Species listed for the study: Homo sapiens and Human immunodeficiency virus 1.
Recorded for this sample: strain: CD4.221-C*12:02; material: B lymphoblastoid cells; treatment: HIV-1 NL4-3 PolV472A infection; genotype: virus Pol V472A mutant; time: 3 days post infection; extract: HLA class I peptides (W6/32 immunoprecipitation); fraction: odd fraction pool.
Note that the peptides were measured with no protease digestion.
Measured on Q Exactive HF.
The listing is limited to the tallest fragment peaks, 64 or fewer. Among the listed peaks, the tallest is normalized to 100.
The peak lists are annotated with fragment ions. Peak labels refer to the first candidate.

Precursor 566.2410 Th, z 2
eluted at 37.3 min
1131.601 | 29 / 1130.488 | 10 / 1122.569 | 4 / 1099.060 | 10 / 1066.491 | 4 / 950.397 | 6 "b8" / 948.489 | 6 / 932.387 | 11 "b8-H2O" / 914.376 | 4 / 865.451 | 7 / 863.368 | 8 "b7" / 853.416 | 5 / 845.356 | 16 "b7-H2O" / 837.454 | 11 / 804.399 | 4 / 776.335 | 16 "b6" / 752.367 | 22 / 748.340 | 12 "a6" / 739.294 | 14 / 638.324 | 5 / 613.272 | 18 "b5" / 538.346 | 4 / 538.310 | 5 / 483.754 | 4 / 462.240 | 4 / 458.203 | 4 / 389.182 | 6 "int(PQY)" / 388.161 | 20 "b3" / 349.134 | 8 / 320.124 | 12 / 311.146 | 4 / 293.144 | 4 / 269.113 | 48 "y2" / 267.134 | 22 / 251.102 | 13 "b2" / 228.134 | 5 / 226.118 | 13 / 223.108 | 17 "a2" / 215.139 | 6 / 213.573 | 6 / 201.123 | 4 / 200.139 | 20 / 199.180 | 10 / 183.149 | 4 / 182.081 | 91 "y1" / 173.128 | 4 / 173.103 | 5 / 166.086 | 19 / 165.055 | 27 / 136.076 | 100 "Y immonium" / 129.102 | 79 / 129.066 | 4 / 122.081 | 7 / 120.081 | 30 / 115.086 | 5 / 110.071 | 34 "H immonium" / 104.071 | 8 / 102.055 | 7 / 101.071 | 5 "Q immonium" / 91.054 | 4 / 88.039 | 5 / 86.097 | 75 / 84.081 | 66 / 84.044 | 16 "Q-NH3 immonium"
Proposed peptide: YSHPQYSSY, secure, 99%
Mods: none; Molecular formula: C52H66N12O17; Calculated monoisotopic mass: 1130.4669 Da; Cleavages seen: 6 of 8; From protein: Paired box protein Pax-5 (PAX5, Q02548); Precursor neutral mass: 1130.467 Da